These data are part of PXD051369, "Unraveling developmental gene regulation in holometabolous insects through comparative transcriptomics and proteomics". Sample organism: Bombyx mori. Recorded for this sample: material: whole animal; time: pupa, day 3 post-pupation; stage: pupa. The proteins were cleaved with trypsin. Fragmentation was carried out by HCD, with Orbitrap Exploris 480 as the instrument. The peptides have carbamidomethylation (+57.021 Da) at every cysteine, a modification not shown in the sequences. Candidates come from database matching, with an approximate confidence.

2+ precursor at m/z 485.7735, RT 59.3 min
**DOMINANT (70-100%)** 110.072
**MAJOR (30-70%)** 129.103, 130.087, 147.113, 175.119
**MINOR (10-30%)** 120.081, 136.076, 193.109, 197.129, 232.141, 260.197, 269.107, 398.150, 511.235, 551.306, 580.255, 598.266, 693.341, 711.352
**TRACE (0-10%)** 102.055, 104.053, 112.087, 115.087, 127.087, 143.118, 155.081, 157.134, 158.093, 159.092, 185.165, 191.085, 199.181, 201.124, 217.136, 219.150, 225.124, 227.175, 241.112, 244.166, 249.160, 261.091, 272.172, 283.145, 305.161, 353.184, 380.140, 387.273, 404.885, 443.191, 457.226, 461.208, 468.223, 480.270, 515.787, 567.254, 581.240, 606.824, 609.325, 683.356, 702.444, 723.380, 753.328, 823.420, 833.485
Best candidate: HMEISIIK, 99%
Precursor error: +0.7 ppm
Protein's organism: Bombyx mori
Neutral mass: 969.532 Da
Order not shown by the fragments: none
Annotated peaks: Imm-E at 102.055 | Imm-M at 104.053 | Imm-H at 110.072 | y(1)-H2O at 129.103 | y(1)-NH3 at 130.087 | y(1) at 147.113 | int. II-CO at 199.181 | int. IS at 201.124 | int. II at 227.175 | a(2) at 241.112 | y(2) at 260.197 | int. ME at 261.091 | b(2) at 269.107 | b(3)-H2O at 380.140 | b(3) at 398.150 | int. MEIS at 461.208 | b(4) at 511.235 | b(5)-H2O at 580.255 | b(5) at 598.266 | a(6) at 683.356 | b(6)-H2O at 693.341 | y(6) at 702.444 | b(6) at 711.352 | y(7) at 833.485